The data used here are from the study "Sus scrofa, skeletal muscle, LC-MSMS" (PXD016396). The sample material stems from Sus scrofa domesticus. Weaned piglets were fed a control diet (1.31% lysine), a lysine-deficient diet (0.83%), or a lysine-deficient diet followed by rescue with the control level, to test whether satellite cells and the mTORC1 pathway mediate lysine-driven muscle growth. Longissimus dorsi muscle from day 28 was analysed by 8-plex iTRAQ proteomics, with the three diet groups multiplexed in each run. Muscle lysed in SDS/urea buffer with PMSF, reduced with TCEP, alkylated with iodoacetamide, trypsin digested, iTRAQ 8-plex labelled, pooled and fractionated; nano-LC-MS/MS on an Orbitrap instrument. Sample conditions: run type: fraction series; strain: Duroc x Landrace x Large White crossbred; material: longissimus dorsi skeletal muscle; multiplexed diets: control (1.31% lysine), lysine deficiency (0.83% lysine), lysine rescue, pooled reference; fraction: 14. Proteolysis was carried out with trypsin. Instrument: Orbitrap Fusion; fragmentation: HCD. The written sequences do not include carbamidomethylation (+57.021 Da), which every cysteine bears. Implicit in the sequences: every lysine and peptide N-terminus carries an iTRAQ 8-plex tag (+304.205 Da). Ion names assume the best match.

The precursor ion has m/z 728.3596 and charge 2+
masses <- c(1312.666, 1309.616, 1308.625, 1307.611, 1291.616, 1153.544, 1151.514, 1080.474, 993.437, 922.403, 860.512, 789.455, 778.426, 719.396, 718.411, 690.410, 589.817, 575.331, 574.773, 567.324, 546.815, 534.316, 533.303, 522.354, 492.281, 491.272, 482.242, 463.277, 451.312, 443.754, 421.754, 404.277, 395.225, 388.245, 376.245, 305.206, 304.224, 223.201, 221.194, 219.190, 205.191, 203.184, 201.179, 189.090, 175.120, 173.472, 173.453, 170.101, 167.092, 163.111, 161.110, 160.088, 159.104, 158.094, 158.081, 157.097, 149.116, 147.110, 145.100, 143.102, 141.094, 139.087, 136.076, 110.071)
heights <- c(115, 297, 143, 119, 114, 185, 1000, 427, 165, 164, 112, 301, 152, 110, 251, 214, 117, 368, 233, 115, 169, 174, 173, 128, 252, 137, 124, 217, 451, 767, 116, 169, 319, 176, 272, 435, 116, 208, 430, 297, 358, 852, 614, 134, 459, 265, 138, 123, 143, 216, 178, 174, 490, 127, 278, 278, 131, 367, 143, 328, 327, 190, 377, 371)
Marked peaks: y1 at 175.120 | y9 at 1080.474 | Y immonium at 136.076 | b1 at 376.245 | b2 at 463.277 | b3 at 534.316 | y8 at 993.437 | y7 at 922.403 | y1-NH3 at 158.094 | y4 at 482.242
Rank 1: ASAYNYGYSR - favoured, 70%